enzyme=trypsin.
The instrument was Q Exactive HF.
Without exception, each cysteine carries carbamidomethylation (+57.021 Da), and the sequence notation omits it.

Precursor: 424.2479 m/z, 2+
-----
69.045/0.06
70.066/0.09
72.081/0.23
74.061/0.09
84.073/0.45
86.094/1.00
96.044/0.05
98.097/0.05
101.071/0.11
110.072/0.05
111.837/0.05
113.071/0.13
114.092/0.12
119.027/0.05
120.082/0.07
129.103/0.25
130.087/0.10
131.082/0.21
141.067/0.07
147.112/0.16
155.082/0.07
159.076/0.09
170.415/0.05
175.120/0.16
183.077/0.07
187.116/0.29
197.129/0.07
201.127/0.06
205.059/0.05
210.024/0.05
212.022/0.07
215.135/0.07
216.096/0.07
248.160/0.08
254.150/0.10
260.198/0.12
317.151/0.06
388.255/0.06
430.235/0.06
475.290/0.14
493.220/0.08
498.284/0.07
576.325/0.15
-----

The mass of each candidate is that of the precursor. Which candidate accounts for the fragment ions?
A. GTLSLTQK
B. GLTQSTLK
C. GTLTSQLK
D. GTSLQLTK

Choose C, GTLTSQLK. Matched fragment ions of the b and y series: 3 for A, 3 for B, 6 for C and 3 for D.

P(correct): 99%
Peak annotations: 74.061 is immonium T, 86.094 is immonium L/I, 101.071 is immonium Q, 129.103 is y1-H2O, 130.087 is y1-NH3, 131.082 is a2, 141.067 is b2-H2O, 147.112 is y1, 159.076 is b2, 216.096 is internal-SQ, 254.150 is b3-H2O, 260.198 is y2, 388.255 is y3, 475.290 is y4, 576.325 is y5